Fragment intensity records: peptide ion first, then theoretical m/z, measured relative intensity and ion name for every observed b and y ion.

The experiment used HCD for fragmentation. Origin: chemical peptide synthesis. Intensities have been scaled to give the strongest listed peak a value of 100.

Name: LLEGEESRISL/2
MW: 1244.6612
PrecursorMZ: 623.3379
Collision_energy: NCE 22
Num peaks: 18
132.10 12 y1
219.13 28 y2
227.18 62 b2
356.22 25 b3
413.24 8 b4
510.25 34 y9++
514.27 15 b9++
542.28 8 b5
557.79 66 b10++
566.80 20 y10++
575.35 21 y5
704.39 15 y6
890.46 58 y8
914.46 9 b8
1019.50 100 y9
1027.54 28 b9
1114.57 11 b10
1132.58 11 y10

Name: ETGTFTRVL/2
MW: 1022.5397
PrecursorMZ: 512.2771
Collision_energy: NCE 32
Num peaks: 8
231.10 7 b2
318.20 3 y5++
387.27 28 y3
488.32 100 y4
635.39 82 y5
736.44 14 y6
793.46 80 y7
894.50 5 y8

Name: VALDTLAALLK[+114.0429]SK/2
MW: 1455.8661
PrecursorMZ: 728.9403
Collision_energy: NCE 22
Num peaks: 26
147.11 7 y1
171.11 14 b2
234.14 27 y2
284.20 9 b3
399.22 17 b4
476.28 52 y3
500.27 22 b5
529.83 2 y9++
587.35 6 y10++
589.37 49 y4
613.36 41 b6
643.89 51 y11++
679.41 10 y12++
684.39 32 b7
702.45 44 y5
755.43 29 b8
773.49 75 y6
844.53 100 y7
868.51 33 b9
957.61 32 y8
981.60 26 b10
1058.66 22 y9
1173.68 26 y10
1223.74 18 b11
1286.77 10 y11
1310.77 7 b12

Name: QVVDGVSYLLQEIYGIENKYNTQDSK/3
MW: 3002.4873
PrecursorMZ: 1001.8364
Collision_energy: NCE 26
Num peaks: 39
147.11 6 y1
228.13 92 b2
234.14 34 y2
327.20 23 b3
349.17 15 y3
442.23 9 b4
477.23 8 y4
499.25 15 b5
549.26 2 y9++
578.28 13 y5
598.32 9 b6
613.79 4 y10++
670.33 4 y11++
685.35 2 b7
692.32 17 y6
698.84 8 y12++
780.37 9 y13++
836.91 6 y14++
855.38 15 y7
901.43 6 y15++
961.50 4 b9
965.46 19 y16++
1022.01 26 y17++
1078.55 21 y18++
1097.52 11 y9
1160.08 23 y19++
1202.64 2 b11
1203.59 66 y20++
1226.56 17 y10
1253.13 9 y21++
1281.64 21 y22++
1339.15 25 y23++
1339.65 100 y11
1388.69 28 y24++
1396.67 26 y12
1559.73 17 y13
1672.82 8 y14
1801.86 4 y15
1929.92 4 y16

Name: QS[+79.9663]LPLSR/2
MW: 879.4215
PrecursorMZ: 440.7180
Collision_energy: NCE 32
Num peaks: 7
175.12 10 y1
236.65 74 y4++
262.15 18 y2
296.06 2 b2
375.24 22 y3
472.29 100 y4
585.37 11 y5

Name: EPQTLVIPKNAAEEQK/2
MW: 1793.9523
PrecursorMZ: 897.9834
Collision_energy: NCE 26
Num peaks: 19
147.11 4 y1
275.17 9 y2
404.21 6 y3
456.21 4 b4
569.29 13 b5
604.29 4 y5
668.36 25 b6
720.91 6 y13++
781.45 19 b7
784.94 8 y14++
789.37 6 y7
833.46 23 y15++
917.47 2 y8
1014.52 100 y9
1127.61 40 y10
1226.67 30 y11
1339.76 8 y12
1440.81 4 y13
1520.80 2 b14